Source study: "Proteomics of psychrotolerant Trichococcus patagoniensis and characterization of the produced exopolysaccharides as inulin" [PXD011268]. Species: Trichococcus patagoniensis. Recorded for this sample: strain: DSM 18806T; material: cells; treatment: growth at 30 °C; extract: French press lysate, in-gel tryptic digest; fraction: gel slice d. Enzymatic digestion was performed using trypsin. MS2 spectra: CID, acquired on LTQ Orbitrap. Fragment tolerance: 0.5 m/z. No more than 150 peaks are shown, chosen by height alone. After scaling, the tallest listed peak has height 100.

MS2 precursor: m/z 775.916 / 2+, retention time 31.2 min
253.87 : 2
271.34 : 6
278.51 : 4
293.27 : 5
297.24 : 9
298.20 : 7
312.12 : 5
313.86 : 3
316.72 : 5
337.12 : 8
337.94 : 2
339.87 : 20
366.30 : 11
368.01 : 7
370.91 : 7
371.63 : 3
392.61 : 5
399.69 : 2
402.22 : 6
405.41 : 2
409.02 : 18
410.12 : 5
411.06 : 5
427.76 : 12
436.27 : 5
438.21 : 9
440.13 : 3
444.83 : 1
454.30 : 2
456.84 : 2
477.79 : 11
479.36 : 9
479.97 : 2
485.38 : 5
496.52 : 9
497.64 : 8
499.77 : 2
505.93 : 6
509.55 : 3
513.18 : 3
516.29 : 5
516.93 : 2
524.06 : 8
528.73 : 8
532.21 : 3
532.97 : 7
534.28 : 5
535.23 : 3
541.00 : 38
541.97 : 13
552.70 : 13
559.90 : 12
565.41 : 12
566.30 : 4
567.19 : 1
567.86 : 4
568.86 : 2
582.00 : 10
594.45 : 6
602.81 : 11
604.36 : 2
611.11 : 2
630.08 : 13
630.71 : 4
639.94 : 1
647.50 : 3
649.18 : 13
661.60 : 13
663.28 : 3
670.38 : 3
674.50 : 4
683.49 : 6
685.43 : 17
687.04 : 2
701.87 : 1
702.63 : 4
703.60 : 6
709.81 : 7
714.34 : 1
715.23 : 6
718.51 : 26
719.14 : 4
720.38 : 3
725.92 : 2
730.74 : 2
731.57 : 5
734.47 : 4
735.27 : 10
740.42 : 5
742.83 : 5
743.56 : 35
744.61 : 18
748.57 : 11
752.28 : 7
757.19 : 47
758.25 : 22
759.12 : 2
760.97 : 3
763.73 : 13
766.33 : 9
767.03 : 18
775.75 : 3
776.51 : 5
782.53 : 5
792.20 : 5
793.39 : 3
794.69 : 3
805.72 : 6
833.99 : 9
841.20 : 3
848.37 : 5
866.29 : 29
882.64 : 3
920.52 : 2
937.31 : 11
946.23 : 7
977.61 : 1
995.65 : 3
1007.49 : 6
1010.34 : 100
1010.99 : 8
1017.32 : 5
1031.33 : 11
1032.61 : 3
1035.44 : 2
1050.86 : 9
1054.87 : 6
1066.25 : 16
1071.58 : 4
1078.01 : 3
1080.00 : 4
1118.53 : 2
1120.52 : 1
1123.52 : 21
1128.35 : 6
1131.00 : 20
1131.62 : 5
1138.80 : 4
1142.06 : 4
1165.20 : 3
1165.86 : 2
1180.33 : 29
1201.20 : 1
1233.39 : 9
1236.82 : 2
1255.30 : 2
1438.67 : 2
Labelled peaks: 370.91 [y3]; 427.76 [b4]; 524.06 [b5-NH3]; 541.00 [b5]; 541.97 [b5 isotope]; 866.29 [b8]; 937.31 [b9]; 1010.34 [y9]; 1066.25 [b10]; 1123.52 [y10]; 1180.33 [b11]
Hits:
1. NAEILPEVAENPVR (99%)
PTMs: none
Molecular formula: C67H111N19O23
Calculated monoisotopic mass: 1549.8100 Da
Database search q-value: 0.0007
Protein match: Uncharacterized protein (C8U37_106103, A0A2T5IMC7)
Position in protein: 71-84
Organism: Trichococcus patagoniensis